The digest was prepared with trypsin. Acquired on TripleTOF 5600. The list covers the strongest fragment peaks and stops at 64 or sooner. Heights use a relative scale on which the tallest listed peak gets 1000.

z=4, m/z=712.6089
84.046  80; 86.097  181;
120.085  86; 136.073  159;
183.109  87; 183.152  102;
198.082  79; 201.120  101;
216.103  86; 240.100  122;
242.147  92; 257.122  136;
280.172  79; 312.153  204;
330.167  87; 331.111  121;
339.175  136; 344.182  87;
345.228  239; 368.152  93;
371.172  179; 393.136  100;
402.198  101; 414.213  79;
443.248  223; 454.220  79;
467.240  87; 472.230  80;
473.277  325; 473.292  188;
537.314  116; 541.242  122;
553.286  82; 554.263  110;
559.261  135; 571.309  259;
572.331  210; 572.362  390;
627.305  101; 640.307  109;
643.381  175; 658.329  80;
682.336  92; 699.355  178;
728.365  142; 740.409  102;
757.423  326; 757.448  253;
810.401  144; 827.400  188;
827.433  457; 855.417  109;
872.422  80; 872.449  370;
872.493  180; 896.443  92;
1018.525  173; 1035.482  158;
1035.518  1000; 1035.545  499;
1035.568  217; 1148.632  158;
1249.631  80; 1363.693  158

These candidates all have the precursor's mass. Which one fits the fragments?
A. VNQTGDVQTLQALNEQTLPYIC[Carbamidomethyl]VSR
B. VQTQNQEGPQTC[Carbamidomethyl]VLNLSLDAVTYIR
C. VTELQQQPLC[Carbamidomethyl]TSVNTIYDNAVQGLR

VTELQQQPLC[Carbamidomethyl]TSVNTIYDNAVQGLR, listed as C.

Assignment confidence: firm
Matched peaks: {"345.228": "y3 +GLR", "473.277": "y4 +Q", "572.362": "y5 +V", "643.381": "y6 +A", "757.423": "y7 +N", "872.449": "y8 +D", "1035.518": "y9 +Y", "1249.631": "y11 +TI", "1363.693": "y12 +N", "201.120": "b2 +VT", "330.167": "b3 +E", "443.248": "b4 +L", "571.309": "b5 +Q", "699.355": "b6 +Q", "827.433": "b7 +Q", "740.409": "y7-NH3", "855.417": "y8-NH3", "312.153": "b3-H2O", "682.336": "b6-NH3", "810.401": "b7-NH3", "242.147": "internal-LQ", "257.122": "internal-QQ", "344.182": "internal-TEL", "371.172": "internal-PLC[Carbamidomethyl]", "393.136": "internal-YDN", "402.198": "internal-TSVN", "86.097": "imm(L/I)", "136.073": "imm(Y)"}